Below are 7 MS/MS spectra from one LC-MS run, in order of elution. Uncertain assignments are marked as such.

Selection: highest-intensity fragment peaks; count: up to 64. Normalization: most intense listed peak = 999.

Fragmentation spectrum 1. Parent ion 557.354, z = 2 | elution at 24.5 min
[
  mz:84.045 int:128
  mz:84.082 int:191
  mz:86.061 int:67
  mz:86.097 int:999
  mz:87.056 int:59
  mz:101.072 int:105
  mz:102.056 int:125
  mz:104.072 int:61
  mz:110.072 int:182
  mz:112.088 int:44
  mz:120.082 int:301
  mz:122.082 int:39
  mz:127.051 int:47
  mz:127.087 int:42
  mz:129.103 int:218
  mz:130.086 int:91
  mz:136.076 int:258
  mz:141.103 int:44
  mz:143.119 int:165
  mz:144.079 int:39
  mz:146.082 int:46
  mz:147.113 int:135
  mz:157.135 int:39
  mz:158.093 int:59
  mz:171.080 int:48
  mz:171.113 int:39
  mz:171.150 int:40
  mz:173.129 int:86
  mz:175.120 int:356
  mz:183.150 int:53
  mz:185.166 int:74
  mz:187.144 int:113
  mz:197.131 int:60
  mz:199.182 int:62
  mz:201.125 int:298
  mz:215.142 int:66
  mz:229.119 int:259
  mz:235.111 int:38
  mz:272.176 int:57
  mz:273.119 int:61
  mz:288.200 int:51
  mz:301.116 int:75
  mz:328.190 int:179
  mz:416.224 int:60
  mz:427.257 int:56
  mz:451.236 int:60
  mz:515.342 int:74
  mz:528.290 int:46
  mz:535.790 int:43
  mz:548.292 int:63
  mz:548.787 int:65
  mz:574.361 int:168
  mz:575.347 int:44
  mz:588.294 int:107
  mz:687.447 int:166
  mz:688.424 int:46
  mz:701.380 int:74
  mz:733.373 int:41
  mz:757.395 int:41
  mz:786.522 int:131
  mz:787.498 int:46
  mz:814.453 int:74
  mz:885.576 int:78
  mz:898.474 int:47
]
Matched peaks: 147.113 -> y1 +K | 574.361 -> y5 | 687.447 -> y6 +L | 786.522 -> y7 +V | 885.576 -> y8 +V | 229.119 -> b2 +DI | 328.190 -> b3 +V | 427.257 -> b4 +V | 129.103 -> y1-H2O | 130.086 -> y1-NH3 | 201.125 -> a2 | 84.045 -> imm E-H2O | 84.082 -> imm K-NH3 | 86.097 -> imm L/I | 102.056 -> imm E
Assignment: DIVVLGVEK(me)K (more likely than not, 65%) / DIVVLGVE(me)KK (less likely, 20%) / another sequence or form (less likely, 15%)
Positional isomers that this scan does not fully resolve.
Source protein: Proteasome subunit alpha type-7 (PSMA7, O14818)
Neutral mass: 1112.693 Da

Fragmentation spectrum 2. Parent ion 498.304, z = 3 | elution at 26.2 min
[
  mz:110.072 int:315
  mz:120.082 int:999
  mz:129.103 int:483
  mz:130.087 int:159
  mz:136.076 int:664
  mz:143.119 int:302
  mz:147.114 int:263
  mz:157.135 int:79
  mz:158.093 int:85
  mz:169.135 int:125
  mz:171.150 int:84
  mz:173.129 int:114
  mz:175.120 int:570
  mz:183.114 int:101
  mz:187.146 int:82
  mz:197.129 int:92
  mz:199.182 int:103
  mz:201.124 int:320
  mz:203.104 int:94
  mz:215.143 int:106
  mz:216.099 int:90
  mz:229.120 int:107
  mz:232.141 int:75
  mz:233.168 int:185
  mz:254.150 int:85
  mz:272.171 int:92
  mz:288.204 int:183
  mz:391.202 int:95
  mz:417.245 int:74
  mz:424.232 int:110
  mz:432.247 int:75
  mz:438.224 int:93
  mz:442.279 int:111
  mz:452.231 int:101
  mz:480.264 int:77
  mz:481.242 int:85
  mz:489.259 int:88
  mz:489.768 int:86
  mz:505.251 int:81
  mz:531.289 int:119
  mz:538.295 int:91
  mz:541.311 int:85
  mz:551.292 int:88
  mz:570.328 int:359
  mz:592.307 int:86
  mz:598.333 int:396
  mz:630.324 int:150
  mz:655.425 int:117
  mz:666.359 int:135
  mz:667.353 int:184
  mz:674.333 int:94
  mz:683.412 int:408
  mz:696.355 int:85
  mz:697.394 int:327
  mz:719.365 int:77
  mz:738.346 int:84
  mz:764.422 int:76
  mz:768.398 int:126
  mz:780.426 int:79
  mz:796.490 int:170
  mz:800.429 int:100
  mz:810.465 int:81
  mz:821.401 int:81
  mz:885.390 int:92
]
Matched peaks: 147.114 -> y1 +K | 541.311 -> y5 | 598.333 -> y6 +G | 697.394 -> y7 +V | 570.328 -> b5 | 683.412 -> b6 +L | 796.490 -> b7 +L | 129.103 -> y1-H2O | 130.087 -> y1-NH3 | 183.114 -> b2-NH3 | 110.072 -> imm H
Assignment: K(me)GLEQLLVGGSHLK (about even, 40%) / another sequence or form (about even, 60%)
Neutral mass: 1491.890 Da

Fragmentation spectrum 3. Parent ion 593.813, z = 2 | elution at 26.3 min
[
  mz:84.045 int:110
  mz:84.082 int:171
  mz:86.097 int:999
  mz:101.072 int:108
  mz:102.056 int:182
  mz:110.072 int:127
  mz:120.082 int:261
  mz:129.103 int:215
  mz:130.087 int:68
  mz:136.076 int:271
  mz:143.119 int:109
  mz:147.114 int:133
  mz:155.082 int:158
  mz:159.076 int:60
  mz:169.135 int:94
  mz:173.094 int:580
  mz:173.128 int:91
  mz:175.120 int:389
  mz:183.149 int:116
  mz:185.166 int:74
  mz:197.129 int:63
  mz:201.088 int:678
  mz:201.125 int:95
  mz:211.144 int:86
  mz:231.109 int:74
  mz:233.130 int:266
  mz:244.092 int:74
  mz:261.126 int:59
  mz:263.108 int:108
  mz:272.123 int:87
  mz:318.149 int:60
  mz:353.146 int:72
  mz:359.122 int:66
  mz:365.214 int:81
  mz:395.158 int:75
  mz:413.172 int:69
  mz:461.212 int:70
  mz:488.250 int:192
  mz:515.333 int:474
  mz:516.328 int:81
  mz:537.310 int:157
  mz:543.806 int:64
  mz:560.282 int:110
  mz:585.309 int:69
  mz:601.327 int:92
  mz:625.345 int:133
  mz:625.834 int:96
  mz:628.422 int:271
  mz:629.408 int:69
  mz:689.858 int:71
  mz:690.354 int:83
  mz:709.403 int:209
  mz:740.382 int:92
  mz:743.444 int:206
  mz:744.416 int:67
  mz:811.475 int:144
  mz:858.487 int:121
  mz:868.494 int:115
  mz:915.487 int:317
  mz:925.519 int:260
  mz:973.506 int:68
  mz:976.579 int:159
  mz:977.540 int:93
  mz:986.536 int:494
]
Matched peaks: 175.120 -> y1 +R | 515.333 -> y5 | 628.422 -> y6 +L | 743.444 -> y7 +N(deam) | 858.487 -> y8 +D | 915.487 -> y9 +G | 986.536 -> y10 +A | 201.088 -> b2 +AE | 272.123 -> b3 +A | 173.094 -> a2 | 244.092 -> AGD internal | 359.122 -> AGDN(deam) internal | 84.045 -> imm E-H2O | 86.097 -> imm L/I | 102.056 -> imm E
Assignment: AEAGDN(deam)LGALVR (almost certain, 98%)
Mods: deamidation on N6
Theoretical neutral mass: 1185.5990 Da
Share of listed intensity explained: 47%
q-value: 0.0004
Source protein: Elongation factor Tu, mitochondrial (TUFM, P49411)
Neutral mass: 1185.611 Da
Order not shown by the fragments: A1-E2, G8-V11

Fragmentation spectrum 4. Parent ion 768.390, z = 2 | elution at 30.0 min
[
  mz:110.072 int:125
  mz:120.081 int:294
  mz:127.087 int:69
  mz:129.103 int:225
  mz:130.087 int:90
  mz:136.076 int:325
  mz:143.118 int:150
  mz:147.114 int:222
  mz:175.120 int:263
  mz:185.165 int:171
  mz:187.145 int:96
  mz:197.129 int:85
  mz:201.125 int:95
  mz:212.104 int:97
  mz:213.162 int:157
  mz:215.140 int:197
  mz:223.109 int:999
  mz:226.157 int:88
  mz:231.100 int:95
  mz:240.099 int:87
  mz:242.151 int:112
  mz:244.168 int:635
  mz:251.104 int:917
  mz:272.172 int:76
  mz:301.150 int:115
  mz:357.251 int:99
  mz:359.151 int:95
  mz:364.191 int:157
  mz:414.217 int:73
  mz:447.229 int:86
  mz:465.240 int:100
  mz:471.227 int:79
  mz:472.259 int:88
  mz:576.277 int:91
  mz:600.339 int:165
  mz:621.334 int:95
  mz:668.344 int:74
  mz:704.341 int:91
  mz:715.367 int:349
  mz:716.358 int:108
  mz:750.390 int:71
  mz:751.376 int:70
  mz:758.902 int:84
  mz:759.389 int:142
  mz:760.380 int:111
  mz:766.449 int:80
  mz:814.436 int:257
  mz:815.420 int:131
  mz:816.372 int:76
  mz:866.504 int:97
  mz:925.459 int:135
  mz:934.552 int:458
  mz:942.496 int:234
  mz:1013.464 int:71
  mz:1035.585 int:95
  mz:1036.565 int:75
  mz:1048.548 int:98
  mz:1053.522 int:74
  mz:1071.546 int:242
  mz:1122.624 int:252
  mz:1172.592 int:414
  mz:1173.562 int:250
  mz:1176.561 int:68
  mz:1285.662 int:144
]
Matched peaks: 147.114 -> y1 +K | 244.168 -> y2 +P | 357.251 -> y3 +L | 600.339 -> y5 +QD | 715.367 -> y6 +N(deam) | 814.436 -> y7 +V | 942.496 -> y8 +Q | 1071.546 -> y9 +E | 1172.592 -> y10 +T | 1285.662 -> y11 +L | 251.104 -> b2 +SY | 364.191 -> b3 +L | 465.240 -> b4 +T | 129.103 -> y1-H2O | 130.087 -> y1-NH3 | 226.157 -> y2-H2O | 925.459 -> y8-NH3 | 1053.522 -> y9-H2O | 716.358 -> y12-NH3^2+ | 447.229 -> b4-H2O | 576.277 -> b5-H2O | 704.341 -> b6-H2O | 223.109 -> a2 | 759.389 -> prec-H2O^2+ | 187.145 -> LT-CO internal | 197.129 -> LT-H2O internal | 215.140 -> LT internal | 231.100 -> TE internal | 471.227 -> QVN(deam)Q internal | 136.076 -> imm Y
Assignment: SYLTEQVN(deam)QDLPK (highly likely, 95%)
Mods: deamidation on N8
Theoretical neutral mass: 1534.7515 Da
Share of listed intensity explained: 62%
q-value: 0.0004
Source protein: Phosphoenolpyruvate carboxykinase [GTP], mitochondrial (PCK2, Q16822)
Neutral mass: 1534.765 Da
Order not shown by the fragments: S1-Y2, Q9-D10

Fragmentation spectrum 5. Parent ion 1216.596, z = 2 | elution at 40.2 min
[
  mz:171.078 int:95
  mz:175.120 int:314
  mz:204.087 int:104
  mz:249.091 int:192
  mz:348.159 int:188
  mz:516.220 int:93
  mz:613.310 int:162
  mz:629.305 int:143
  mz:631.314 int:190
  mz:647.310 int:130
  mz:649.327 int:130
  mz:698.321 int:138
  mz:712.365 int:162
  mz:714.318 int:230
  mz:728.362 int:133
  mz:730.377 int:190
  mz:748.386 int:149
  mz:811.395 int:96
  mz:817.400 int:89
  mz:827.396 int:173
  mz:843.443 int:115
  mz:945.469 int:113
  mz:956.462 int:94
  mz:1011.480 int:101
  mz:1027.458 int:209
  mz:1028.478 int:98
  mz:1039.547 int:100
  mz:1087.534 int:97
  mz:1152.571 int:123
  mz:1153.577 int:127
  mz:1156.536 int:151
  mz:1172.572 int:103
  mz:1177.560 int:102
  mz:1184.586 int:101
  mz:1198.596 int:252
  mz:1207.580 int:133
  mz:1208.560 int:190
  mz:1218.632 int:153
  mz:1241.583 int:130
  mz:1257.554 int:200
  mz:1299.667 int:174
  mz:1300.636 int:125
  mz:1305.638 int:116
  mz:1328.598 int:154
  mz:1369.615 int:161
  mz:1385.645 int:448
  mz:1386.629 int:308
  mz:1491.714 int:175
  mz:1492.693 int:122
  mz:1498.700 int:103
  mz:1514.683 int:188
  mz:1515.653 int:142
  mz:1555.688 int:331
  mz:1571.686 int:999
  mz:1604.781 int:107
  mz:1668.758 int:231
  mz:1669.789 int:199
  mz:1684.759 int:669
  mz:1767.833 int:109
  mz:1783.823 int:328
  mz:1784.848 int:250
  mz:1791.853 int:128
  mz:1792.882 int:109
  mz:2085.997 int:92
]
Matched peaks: 175.120 -> y1 +R | 714.318 -> y6 | 827.396 -> y7 +I | 1027.458 -> y9 +AE | 1156.536 -> y10 +E | 1257.554 -> y11 +T | 1328.598 -> y12 +A | 1385.645 -> y13 +G | 1514.683 -> y14 +E | 1571.686 -> y15 +G | 1684.759 -> y16 +L | 1783.823 -> y17 +V | 249.091 -> b2 +M(ox)T | 348.159 -> b3 +V | 649.327 -> b6 +STL | 748.386 -> b7 +V | 631.314 -> b6-H2O | 730.377 -> b7-H2O | 1184.586 -> prec-CH4SO^2+ | 1207.580 -> prec-H2O^2+
Assignment: M(ox)TVSTLVLGEGATEAEISM(diox)TSTR (highly likely, 85%) / another sequence or form (less likely, 15%)
Mods: oxidation on M1 and dioxidation on M19
Theoretical neutral mass: 2431.1458 Da
Share of listed intensity explained: 46%
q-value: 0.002
Source protein: Protein AMBP (AMBP, P02760)
Neutral mass: 2431.177 Da
Order not shown by the fragments: M1-T2, S4-L6, A15-E16, S18-T22

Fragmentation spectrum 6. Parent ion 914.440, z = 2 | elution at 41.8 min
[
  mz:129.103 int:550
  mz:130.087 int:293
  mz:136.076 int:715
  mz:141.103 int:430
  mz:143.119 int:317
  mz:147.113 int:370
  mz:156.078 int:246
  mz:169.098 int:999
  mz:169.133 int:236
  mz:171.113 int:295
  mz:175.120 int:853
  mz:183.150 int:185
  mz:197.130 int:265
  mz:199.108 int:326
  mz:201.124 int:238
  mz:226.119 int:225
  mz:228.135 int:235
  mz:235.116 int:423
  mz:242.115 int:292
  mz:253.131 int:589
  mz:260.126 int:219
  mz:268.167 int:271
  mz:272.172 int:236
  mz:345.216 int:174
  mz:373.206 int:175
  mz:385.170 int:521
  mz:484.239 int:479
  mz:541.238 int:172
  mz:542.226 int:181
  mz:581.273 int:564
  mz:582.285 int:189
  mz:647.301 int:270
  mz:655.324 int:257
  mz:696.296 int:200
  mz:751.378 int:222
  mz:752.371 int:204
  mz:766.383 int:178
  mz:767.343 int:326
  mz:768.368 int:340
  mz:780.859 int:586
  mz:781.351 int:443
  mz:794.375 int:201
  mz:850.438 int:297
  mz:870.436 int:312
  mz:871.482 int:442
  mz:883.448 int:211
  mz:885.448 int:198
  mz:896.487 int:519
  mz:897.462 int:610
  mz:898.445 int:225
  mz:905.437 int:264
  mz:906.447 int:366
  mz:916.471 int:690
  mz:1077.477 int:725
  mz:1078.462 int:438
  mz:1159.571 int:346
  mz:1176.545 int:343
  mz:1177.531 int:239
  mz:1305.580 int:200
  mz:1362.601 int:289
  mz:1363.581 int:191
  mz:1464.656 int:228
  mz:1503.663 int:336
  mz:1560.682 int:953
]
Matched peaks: 175.120 -> y1 +R | 581.273 -> y4 +SFD(cam) | 696.296 -> y5 +D | 767.343 -> y6 +A | 1077.477 -> y8 +YF | 1176.545 -> y9 +V | 1305.580 -> y10 +E | 1362.601 -> y11 +G | 1560.682 -> y13 +PT | 780.859 -> y13^2+ | 169.098 -> b2 +AP | 268.167 -> b3 +V | 141.103 -> a2 | 905.437 -> prec-H2O^2+ | 484.239 -> PTGEV internal | 136.076 -> imm Y
Assignment: APVPTGEVYFADSFD(cam)R (more likely than not, 70%) / another sequence or form (less likely, 30%)
Neutral mass: 1826.865 Da

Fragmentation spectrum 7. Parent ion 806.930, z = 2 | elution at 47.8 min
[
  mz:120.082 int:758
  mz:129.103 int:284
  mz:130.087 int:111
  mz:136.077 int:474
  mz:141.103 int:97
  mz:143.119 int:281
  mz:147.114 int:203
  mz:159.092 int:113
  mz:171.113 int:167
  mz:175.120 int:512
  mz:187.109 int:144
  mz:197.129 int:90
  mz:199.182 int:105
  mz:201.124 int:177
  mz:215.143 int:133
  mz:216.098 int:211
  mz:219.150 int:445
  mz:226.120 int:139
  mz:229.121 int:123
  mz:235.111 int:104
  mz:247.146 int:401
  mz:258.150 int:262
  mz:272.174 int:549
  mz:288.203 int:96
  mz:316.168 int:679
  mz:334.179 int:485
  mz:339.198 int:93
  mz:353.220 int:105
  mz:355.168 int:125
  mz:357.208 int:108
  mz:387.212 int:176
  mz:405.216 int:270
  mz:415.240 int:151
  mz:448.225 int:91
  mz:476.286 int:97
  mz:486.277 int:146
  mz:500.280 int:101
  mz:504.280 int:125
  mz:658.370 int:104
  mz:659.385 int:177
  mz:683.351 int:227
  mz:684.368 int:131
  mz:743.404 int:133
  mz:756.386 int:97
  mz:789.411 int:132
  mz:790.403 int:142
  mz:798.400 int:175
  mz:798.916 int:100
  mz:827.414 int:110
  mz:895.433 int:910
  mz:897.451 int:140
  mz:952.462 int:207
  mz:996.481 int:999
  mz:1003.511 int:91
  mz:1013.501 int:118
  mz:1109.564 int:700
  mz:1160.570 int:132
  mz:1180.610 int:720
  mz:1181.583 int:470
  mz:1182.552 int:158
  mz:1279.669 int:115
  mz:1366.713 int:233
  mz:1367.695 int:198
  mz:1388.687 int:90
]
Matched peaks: 175.120 -> y1 +R | 272.174 -> y2 +P | 895.433 -> y7 | 448.225 -> y7^2+ | 996.481 -> y8 +T | 1109.564 -> y9 +I | 1180.610 -> y10 +A | 1279.669 -> y11 +V | 1366.713 -> y12 +S | 247.146 -> b2 +VF | 334.179 -> b3 +S | 504.280 -> b5 +VA | 316.168 -> b3-H2O | 415.240 -> b4-H2O | 486.277 -> b5-H2O | 219.150 -> a2 | 143.119 -> VA-CO internal | 171.113 -> VA internal | 187.109 -> SV internal | 235.111 -> FS internal | 405.216 -> FSVA internal | 120.082 -> imm F
Assignment: VFSVAITP(ox)DH(ox)LEPR (less likely, 35%) / VFSVAITPDH(ox)LEP(ox)R (less likely, 30%) / another sequence or form (less likely, 35%)
Positional isomers that this scan does not fully resolve.
Neutral mass: 1611.845 Da

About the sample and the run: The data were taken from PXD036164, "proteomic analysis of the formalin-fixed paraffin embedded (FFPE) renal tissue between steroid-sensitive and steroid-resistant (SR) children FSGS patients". Material from Homo sapiens was analysed. Experimental condition: material: kidney biopsy, formalin-fixed paraffin-embedded; clinical group: focal segmental glomerulosclerosis (children). Digestion: trypsin. These are HCD spectra acquired on Q Exactive HF.